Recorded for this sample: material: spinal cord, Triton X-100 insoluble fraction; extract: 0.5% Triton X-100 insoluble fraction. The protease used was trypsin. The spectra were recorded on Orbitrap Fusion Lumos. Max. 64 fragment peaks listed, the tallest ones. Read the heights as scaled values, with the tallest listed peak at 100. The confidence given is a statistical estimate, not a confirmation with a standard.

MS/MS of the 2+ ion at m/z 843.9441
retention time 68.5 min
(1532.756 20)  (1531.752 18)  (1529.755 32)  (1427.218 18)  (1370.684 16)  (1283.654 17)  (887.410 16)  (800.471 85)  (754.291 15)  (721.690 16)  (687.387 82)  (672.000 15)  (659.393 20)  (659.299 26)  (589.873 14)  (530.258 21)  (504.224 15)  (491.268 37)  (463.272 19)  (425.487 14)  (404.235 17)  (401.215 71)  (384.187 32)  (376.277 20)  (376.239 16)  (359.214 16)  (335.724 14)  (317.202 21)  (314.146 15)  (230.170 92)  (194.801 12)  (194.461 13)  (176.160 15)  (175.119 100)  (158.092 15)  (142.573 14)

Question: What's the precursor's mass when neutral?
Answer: First m/z − 1.00728, then × 2: 1685.874 Da.

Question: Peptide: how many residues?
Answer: Length: 13 residues.

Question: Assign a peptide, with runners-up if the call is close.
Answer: [TMT6plex]-SSSPVLVEEEPER
Posterior probability: 0.99

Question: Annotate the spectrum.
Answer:
* 175.119 = y1
* 401.215 = y3
* 530.258 = y4
* 659.299 = y5
* 887.410 = y7
* 1283.654 = y11
* 1370.684 = y12
* 317.202 = b1
* 404.235 = b2
* 491.268 = b3
* 687.387 = b5
* 800.471 = b6
* 158.092 = y1-NH3
* 384.187 = y3-NH3
* 376.239 = a2
* 463.272 = a3
* 659.393 = a5
* 230.170 = intact tag

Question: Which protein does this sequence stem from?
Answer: Phosphatase and actin regulator 4 (Phactr4, Q501J7), residues 116 to 128.

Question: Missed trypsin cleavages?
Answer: It has none.

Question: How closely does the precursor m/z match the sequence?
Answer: We calculate m/z 843.9410, so the error is +3.7 ppm.